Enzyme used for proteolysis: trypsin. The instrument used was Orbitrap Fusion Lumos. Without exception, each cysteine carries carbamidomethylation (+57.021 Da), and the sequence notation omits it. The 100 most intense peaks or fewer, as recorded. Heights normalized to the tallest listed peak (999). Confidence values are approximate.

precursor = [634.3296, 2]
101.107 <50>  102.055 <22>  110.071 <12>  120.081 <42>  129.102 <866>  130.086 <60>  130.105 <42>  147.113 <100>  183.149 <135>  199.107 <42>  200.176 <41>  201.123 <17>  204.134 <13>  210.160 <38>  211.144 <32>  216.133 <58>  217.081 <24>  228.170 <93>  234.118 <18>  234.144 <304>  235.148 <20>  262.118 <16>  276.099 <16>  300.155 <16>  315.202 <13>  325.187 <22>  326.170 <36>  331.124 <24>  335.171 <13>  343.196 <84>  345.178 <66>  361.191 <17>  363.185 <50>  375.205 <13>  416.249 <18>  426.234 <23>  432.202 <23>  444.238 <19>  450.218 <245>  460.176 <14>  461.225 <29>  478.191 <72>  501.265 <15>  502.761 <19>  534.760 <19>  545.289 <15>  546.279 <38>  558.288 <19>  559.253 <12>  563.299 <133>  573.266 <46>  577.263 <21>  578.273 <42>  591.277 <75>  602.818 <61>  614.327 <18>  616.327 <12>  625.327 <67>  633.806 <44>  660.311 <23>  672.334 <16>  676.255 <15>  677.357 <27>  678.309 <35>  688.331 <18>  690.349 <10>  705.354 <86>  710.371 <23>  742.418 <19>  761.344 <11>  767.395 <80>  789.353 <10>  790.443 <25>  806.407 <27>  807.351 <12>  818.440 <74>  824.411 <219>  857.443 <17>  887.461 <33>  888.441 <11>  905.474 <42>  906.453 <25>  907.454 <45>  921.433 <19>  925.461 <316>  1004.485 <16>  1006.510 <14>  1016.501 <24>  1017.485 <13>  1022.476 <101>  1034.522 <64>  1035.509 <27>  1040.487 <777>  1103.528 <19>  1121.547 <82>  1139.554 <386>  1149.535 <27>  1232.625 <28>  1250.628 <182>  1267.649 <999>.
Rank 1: KVDTGGFLSESK [0.99]
Share of listed intensity explained: 82%
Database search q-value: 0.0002
Precursor neutral mass: 1266.645 Da
Assigned peaks:
- 101.107: a1
- 102.055: E immonium
- 120.081: F immonium
- 129.102: y1-H2O
- 130.086: y1-NH3
- 130.105: y1-H2O+i
- 147.113: y1
- 200.176: a2
- 201.123: int LS
- 210.160: b2-H2O
- 211.144: b2-NH3
- 216.133: y2-H2O
- 217.081: int DT
- 228.170: b2
- 234.144: y2
- 235.148: y2+i
- 262.118: int GGF
- 315.202: a3
- 325.187: b3-H2O
- 326.170: b3-NH3
- 331.124: int DTGG
- 343.196: b3
- 345.178: y3-H2O
- 363.185: y3
- 426.234: b4-H2O
- 450.218: y4
- 501.265: b5
- 545.289: y5-H2O
- 546.279: y5-NH3
- 558.288: b6
- 563.299: y5
- 625.327: prec-H2O(2+)
- 677.357: a7
- 688.331: b7-NH3
- 705.354: b7
- 710.371: y6
- 767.395: y7
- 790.443: a8
- 806.407: y8-H2O
- 818.440: b8
- 824.411: y8
- 887.461: b9-H2O
- 888.441: b9-NH3
- 905.474: b9
- 907.454: y9-H2O
- 925.461: y9
- 1016.501: b10-H2O
- 1017.485: b10-NH3
- 1022.476: y10-H2O
- 1034.522: b10
- 1040.487: y10
- 1103.528: b11-H2O
- 1121.547: b11
- 1139.554: y11
- 1267.649: prec